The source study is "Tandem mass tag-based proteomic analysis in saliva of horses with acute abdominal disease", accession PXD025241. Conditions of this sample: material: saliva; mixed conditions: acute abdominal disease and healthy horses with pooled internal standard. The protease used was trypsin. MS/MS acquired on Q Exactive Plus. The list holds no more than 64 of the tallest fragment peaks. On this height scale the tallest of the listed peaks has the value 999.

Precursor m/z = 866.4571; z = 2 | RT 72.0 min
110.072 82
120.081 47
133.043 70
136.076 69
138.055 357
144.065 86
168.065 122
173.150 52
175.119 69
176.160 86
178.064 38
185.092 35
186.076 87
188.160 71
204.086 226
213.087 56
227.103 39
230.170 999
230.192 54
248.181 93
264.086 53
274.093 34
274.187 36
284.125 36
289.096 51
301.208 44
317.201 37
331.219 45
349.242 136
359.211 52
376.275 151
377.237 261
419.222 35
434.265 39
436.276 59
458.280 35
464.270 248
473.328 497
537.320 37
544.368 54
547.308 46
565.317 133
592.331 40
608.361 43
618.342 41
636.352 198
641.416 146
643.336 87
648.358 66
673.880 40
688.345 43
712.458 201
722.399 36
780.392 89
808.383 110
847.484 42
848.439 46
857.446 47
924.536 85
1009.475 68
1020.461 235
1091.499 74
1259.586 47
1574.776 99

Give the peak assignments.
ion	m/z
y1	376.28
y2	473.33
y3	544.37
y4	641.42
y5	712.46
y7	924.54
b1	377.24
b2	464.27
b4	648.36
b5	808.38
b7	1020.46
b8	1091.50
b10	1259.59
a1	349.24
a2	436.28
a5	780.39
parent-18^2	857.45
internal-PDA	284.13
Imm-F	120.08
Imm-C(cam)	133.04
tag ion	230.17

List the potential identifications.
- [TMT6plex]-FSPSC[Carbamidomethyl]PDAPAPK[TMT6plex] (firm, 99%)

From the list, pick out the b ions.
b1, b2, b4, b5, b7, b8 and b10.